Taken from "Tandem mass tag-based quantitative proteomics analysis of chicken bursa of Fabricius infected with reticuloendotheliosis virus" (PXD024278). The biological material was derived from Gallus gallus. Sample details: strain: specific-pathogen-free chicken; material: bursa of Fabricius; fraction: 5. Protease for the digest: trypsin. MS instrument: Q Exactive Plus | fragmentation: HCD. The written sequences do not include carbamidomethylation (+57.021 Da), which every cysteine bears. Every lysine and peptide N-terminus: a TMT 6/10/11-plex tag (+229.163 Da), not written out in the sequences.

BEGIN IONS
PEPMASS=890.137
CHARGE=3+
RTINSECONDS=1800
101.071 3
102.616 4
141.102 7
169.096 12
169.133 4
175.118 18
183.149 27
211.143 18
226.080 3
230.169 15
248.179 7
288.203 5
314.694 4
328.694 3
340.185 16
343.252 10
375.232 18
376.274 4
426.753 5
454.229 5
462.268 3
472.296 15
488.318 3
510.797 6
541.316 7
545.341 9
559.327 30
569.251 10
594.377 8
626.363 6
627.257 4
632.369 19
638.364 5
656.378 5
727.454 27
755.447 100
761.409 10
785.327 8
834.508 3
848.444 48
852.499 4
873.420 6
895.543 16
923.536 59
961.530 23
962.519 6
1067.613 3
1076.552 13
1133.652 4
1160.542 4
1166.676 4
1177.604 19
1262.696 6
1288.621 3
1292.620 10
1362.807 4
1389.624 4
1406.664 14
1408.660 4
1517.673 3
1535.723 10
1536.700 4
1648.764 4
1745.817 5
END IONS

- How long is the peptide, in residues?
  23 residues in total.

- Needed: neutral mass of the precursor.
  Neutral mass = 3 × (m/z − 1.00728) = 2667.389 Da.

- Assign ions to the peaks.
  175.118 -> y1, 288.203 -> y2, 375.232 -> y3, 488.318 -> y4, 545.341 -> y5, 632.369 -> y6, 761.409 -> y7, 848.444 -> y8, 961.530 -> y9, 1076.552 -> y10, 1177.604 -> y11, 1292.620 -> y12, 1406.664 -> y13, 1535.723 -> y14, 873.420 -> y16++, 343.252 -> b1, 472.296 -> b2, 559.327 -> b3, 656.378 -> b4, 755.447 -> b5, 852.499 -> b6, 923.536 -> b7, 1262.696 -> b10, 1389.624 -> y13-NH3, 541.316 -> b3-H2O, 638.364 -> b4-H2O, 727.454 -> a5, 895.543 -> a7, 141.102 -> internal PA-CO, 169.096 -> internal PA, 183.149 -> internal PL-CO, 211.143 -> internal PL, 340.185 -> internal PLE, 454.229 -> internal PLEN, 462.268 -> internal PVPAP, 569.251 -> internal PLEND, 230.169 -> whole tag

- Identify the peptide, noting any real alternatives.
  {"LESPVPAPLENDTDISESGISIR": "99%"}

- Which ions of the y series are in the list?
  y1, y2, y3, y4, y5, y6, y7, y8, y9, y10, y11, y12, y13, y14 and y16.